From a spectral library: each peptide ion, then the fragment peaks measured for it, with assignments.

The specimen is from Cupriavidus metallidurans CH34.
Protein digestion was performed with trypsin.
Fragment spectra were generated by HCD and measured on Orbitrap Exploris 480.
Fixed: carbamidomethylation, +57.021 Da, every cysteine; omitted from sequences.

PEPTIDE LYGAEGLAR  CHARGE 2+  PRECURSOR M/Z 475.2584
m/z:101.071 | abundance:9; m/z:102.055 | abundance:7 | ann:imm(E); m/z:104.053 | abundance:5; m/z:110.071 | abundance:30
m/z:112.087 | abundance:7 | ann:imm(R-NH3); m/z:115.086 | abundance:20; m/z:116.071 | abundance:4; m/z:120.081 | abundance:100
m/z:129.067 | abundance:5; m/z:129.102 | abundance:49; m/z:130.086 | abundance:12; m/z:133.043 | abundance:8
m/z:136.076 | abundance:61 | ann:imm(Y); m/z:143.081 | abundance:11; m/z:143.118 | abundance:5; m/z:147.112 | abundance:16
m/z:158.093 | abundance:14 | ann:y1-NH3; m/z:159.076 | abundance:5; m/z:165.102 | abundance:18; m/z:171.149 | abundance:5
m/z:172.072 | abundance:5; m/z:175.119 | abundance:66 | ann:y1; m/z:183.149 | abundance:4; m/z:185.165 | abundance:5
m/z:187.144 | abundance:12; m/z:191.118 | abundance:6; m/z:197.165 | abundance:6; m/z:201.122 | abundance:11
m/z:215.114 | abundance:5; m/z:215.135 | abundance:8; m/z:217.081 | abundance:5; m/z:226.119 | abundance:5
m/z:243.134 | abundance:12; m/z:244.164 | abundance:9; m/z:246.182 | abundance:6; m/z:247.184 | abundance:6
m/z:249.159 | abundance:26 | ann:a2; m/z:258.146 | abundance:4; m/z:266.125 | abundance:5; m/z:269.123 | abundance:5
m/z:275.172 | abundance:4; m/z:287.135 | abundance:7; m/z:347.722 | abundance:6; m/z:416.261 | abundance:7 | ann:y4
m/z:423.163 | abundance:5; m/z:446.272 | abundance:12; m/z:456.750 | abundance:7; m/z:458.202 | abundance:8
m/z:486.339 | abundance:8; m/z:526.273 | abundance:6; m/z:545.304 | abundance:6 | ann:y5; m/z:557.378 | abundance:13
m/z:593.340 | abundance:19; m/z:616.347 | abundance:4; m/z:641.297 | abundance:6; m/z:646.297 | abundance:7
m/z:673.362 | abundance:49 | ann:y7; m/z:695.441 | abundance:5; m/z:722.381 | abundance:7; m/z:740.367 | abundance:6
m/z:751.457 | abundance:6; m/z:752.466 | abundance:8; m/z:809.417 | abundance:15; m/z:836.419 | abundance:12 | ann:y8
Estimated confidence: 99%

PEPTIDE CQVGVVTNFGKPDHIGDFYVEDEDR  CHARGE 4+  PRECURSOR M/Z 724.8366
m/z:216.098 | abundance:15 | ann:int(TN); m/z:256.164 | abundance:27 | ann:int(VGV); m/z:272.068 | abundance:17 | ann:b2-NH3; m/z:289.096 | abundance:100 | ann:b2
m/z:290.144 | abundance:30 | ann:y2; m/z:339.201 | abundance:20; m/z:388.166 | abundance:17 | ann:b3; m/z:401.237 | abundance:14
m/z:419.186 | abundance:27 | ann:y3; m/z:445.181 | abundance:17 | ann:b4; m/z:534.219 | abundance:23 | ann:y4; m/z:645.329 | abundance:17
m/z:652.312 | abundance:16; m/z:663.259 | abundance:52 | ann:y5; m/z:664.251 | abundance:18; m/z:681.333 | abundance:16
m/z:762.329 | abundance:75 | ann:y6; m/z:769.893 | abundance:16; m/z:774.355 | abundance:16; m/z:805.362 | abundance:14
m/z:832.415 | abundance:15; m/z:837.398 | abundance:19; m/z:850.870 | abundance:15; m/z:853.852 | abundance:16
m/z:854.376 | abundance:22; m/z:925.392 | abundance:36 | ann:y7; m/z:946.929 | abundance:18; m/z:987.436 | abundance:15
m/z:1019.963 | abundance:24 | ann:y17++; m/z:1072.455 | abundance:40 | ann:y8; m/z:1128.014 | abundance:20; m/z:1167.538 | abundance:16
m/z:1244.516 | abundance:73 | ann:y10; m/z:1357.591 | abundance:22 | ann:y11; m/z:1706.725 | abundance:24 | ann:y14; m/z:1707.760 | abundance:29
m/z:1708.714 | abundance:22
Estimated confidence: 99%

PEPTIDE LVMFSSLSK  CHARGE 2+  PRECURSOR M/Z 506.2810
m/z:110.071 | abundance:35; m/z:112.087 | abundance:6; m/z:115.086 | abundance:6; m/z:120.081 | abundance:49 | ann:imm(F)
m/z:129.102 | abundance:32 | ann:y1-H2O; m/z:130.086 | abundance:9 | ann:y1-NH3; m/z:133.043 | abundance:7; m/z:136.075 | abundance:53
m/z:141.102 | abundance:7; m/z:143.118 | abundance:5; m/z:147.113 | abundance:14 | ann:y1; m/z:155.082 | abundance:7
m/z:155.118 | abundance:5; m/z:157.134 | abundance:5; m/z:158.093 | abundance:6; m/z:159.092 | abundance:8
m/z:169.097 | abundance:5; m/z:171.112 | abundance:6; m/z:175.119 | abundance:35; m/z:185.165 | abundance:100 | ann:a2
m/z:186.124 | abundance:6; m/z:197.129 | abundance:6; m/z:199.180 | abundance:98; m/z:201.124 | abundance:7
m/z:203.121 | abundance:7; m/z:204.135 | abundance:7; m/z:213.159 | abundance:33 | ann:b2; m/z:226.119 | abundance:7
m/z:227.175 | abundance:61; m/z:229.129 | abundance:7; m/z:234.144 | abundance:18 | ann:y2; m/z:243.134 | abundance:6
m/z:246.156 | abundance:19; m/z:251.122 | abundance:7; m/z:270.146 | abundance:5; m/z:279.116 | abundance:7
m/z:296.106 | abundance:9; m/z:304.128 | abundance:5; m/z:340.259 | abundance:5; m/z:347.229 | abundance:6 | ann:y3
m/z:356.217 | abundance:11; m/z:411.235 | abundance:7; m/z:429.246 | abundance:38; m/z:434.262 | abundance:9 | ann:y4
m/z:435.169 | abundance:7; m/z:519.268 | abundance:6; m/z:521.292 | abundance:16 | ann:y5; m/z:543.288 | abundance:40
m/z:557.304 | abundance:14; m/z:603.336 | abundance:6; m/z:631.314 | abundance:6; m/z:648.312 | abundance:5
m/z:656.371 | abundance:12; m/z:668.360 | abundance:27 | ann:y6; m/z:670.389 | abundance:7; m/z:671.395 | abundance:13
m/z:719.349 | abundance:8; m/z:767.404 | abundance:6; m/z:781.390 | abundance:9 | ann:y7-H2O; m/z:783.468 | abundance:6
m/z:784.474 | abundance:16; m/z:785.412 | abundance:30; m/z:799.403 | abundance:43 | ann:y7; m/z:898.488 | abundance:12
Estimated confidence: 99%

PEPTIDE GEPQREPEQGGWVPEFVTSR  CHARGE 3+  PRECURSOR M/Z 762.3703
m/z:159.076 | abundance:10 | ann:a2; m/z:159.092 | abundance:21 | ann:imm(W); m/z:175.119 | abundance:9 | ann:y1; m/z:199.108 | abundance:6 | ann:int(EP-CO)
m/z:223.109 | abundance:3; m/z:227.103 | abundance:11 | ann:int(EP); m/z:252.860 | abundance:3; m/z:269.126 | abundance:4
m/z:291.427 | abundance:3; m/z:413.304 | abundance:3; m/z:418.222 | abundance:15 | ann:y7++; m/z:433.220 | abundance:4
m/z:490.226 | abundance:8; m/z:511.263 | abundance:6 | ann:int(EPQR); m/z:550.236 | abundance:4; m/z:569.278 | abundance:9
m/z:583.776 | abundance:5; m/z:609.340 | abundance:18 | ann:y5; m/z:610.335 | abundance:7; m/z:697.330 | abundance:5 | ann:b6
m/z:699.418 | abundance:4; m/z:737.354 | abundance:5 | ann:y13-H2O++; m/z:738.372 | abundance:9 | ann:y6; m/z:818.430 | abundance:4
m/z:835.225 | abundance:4; m/z:835.429 | abundance:100 | ann:y7; m/z:912.437 | abundance:5 | ann:b16++; m/z:923.442 | abundance:5
m/z:934.499 | abundance:9 | ann:y8; m/z:979.460 | abundance:7; m/z:1050.027 | abundance:8 | ann:y18++; m/z:1051.005 | abundance:6
m/z:1051.473 | abundance:4 | ann:b9; m/z:1120.552 | abundance:5; m/z:1165.524 | abundance:14 | ann:b11; m/z:1234.623 | abundance:8 | ann:y11
m/z:1236.596 | abundance:5; m/z:1322.611 | abundance:4; m/z:1351.602 | abundance:5 | ann:b12; m/z:1422.679 | abundance:7
m/z:1451.682 | abundance:6; m/z:1776.952 | abundance:4
Estimated confidence: 99%

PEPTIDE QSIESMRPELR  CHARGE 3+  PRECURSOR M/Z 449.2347
m/z:141.102 | abundance:11; m/z:143.118 | abundance:9; m/z:147.113 | abundance:19; m/z:155.118 | abundance:8
m/z:157.134 | abundance:19; m/z:158.092 | abundance:14 | ann:y1-NH3; m/z:167.093 | abundance:8; m/z:170.092 | abundance:28
m/z:171.077 | abundance:16; m/z:173.129 | abundance:24 | ann:int(SI-CO); m/z:175.088 | abundance:10; m/z:175.119 | abundance:85 | ann:y1
m/z:180.077 | abundance:9; m/z:183.113 | abundance:9 | ann:int(SI-H2O); m/z:183.149 | abundance:9; m/z:185.129 | abundance:8
m/z:186.123 | abundance:10; m/z:198.088 | abundance:22 | ann:b2-H2O; m/z:199.071 | abundance:12 | ann:b2-NH3; m/z:199.107 | abundance:10 | ann:int(PE-CO)
m/z:200.139 | abundance:9; m/z:201.123 | abundance:16 | ann:int(SI); m/z:215.139 | abundance:8; m/z:223.155 | abundance:9
m/z:227.103 | abundance:15 | ann:int(PE); m/z:235.107 | abundance:34; m/z:246.156 | abundance:14; m/z:251.149 | abundance:13
m/z:271.120 | abundance:7; m/z:284.159 | abundance:11; m/z:288.203 | abundance:68 | ann:y2; m/z:345.226 | abundance:7
m/z:357.690 | abundance:27; m/z:365.192 | abundance:9; m/z:401.223 | abundance:9 | ann:y6++; m/z:437.561 | abundance:9
m/z:440.209 | abundance:8 | ann:b4-H2O; m/z:443.231 | abundance:81 | ann:prec-H2O+++; m/z:444.739 | abundance:97 | ann:y7++; m/z:485.249 | abundance:7
m/z:487.261 | abundance:17; m/z:488.279 | abundance:20; m/z:500.255 | abundance:46 | ann:y8-H2O++; m/z:509.259 | abundance:100 | ann:y8++
m/z:514.302 | abundance:54 | ann:y4; m/z:520.748 | abundance:10 | ann:b9-H2O++; m/z:565.804 | abundance:29 | ann:y9++; m/z:573.282 | abundance:7
m/z:601.275 | abundance:18; m/z:609.320 | abundance:34 | ann:y10++; m/z:615.829 | abundance:7; m/z:617.326 | abundance:15
m/z:630.361 | abundance:11; m/z:653.372 | abundance:10 | ann:y5-NH3; m/z:655.360 | abundance:8; m/z:672.388 | abundance:8
m/z:686.394 | abundance:12; m/z:704.362 | abundance:12; m/z:714.379 | abundance:33; m/z:730.322 | abundance:17
m/z:843.409 | abundance:10; m/z:871.431 | abundance:14; m/z:930.445 | abundance:8; m/z:1000.487 | abundance:9 | ann:y8-NH3
Estimated confidence: 99%

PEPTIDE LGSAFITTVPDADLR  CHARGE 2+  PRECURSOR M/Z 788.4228
m/z:157.134 | abundance:8; m/z:158.092 | abundance:8 | ann:y1-NH3; m/z:159.077 | abundance:9; m/z:171.113 | abundance:10 | ann:b2
m/z:173.092 | abundance:12; m/z:175.119 | abundance:56 | ann:y1; m/z:185.128 | abundance:14; m/z:198.087 | abundance:10
m/z:201.087 | abundance:41; m/z:219.112 | abundance:8; m/z:233.165 | abundance:10; m/z:240.133 | abundance:18 | ann:b3-H2O
m/z:256.166 | abundance:8; m/z:258.145 | abundance:12 | ann:b3; m/z:261.160 | abundance:9; m/z:272.124 | abundance:22
m/z:272.161 | abundance:8; m/z:273.123 | abundance:8; m/z:288.203 | abundance:73 | ann:y2; m/z:304.163 | abundance:13
m/z:311.172 | abundance:13 | ann:b4-H2O; m/z:335.172 | abundance:11; m/z:363.167 | abundance:12 | ann:int(GSAF); m/z:375.197 | abundance:22
m/z:388.118 | abundance:8; m/z:429.211 | abundance:24; m/z:431.228 | abundance:10; m/z:438.218 | abundance:14
m/z:446.236 | abundance:21; m/z:448.258 | abundance:16 | ann:a5; m/z:458.239 | abundance:10 | ann:b5-H2O; m/z:464.732 | abundance:40
m/z:473.738 | abundance:17; m/z:474.263 | abundance:29 | ann:y4; m/z:476.249 | abundance:13 | ann:b5; m/z:517.273 | abundance:31
m/z:530.280 | abundance:22; m/z:565.795 | abundance:19; m/z:631.317 | abundance:32; m/z:669.319 | abundance:8 | ann:y6-NH3
m/z:686.346 | abundance:56 | ann:y6; m/z:689.339 | abundance:15; m/z:718.348 | abundance:86; m/z:785.420 | abundance:20 | ann:y7
m/z:812.365 | abundance:9; m/z:829.392 | abundance:10; m/z:831.431 | abundance:55; m/z:857.418 | abundance:9
m/z:875.434 | abundance:9; m/z:886.463 | abundance:37 | ann:y8; m/z:943.464 | abundance:14; m/z:946.465 | abundance:62
m/z:960.474 | abundance:59; m/z:987.511 | abundance:100 | ann:y9; m/z:1031.512 | abundance:60; m/z:1056.578 | abundance:13
m/z:1059.549 | abundance:15; m/z:1100.593 | abundance:49 | ann:y10; m/z:1130.583 | abundance:8; m/z:1142.539 | abundance:10
m/z:1160.554 | abundance:36; m/z:1231.591 | abundance:31; m/z:1247.664 | abundance:22 | ann:y11; m/z:1302.622 | abundance:21
Estimated confidence: 99%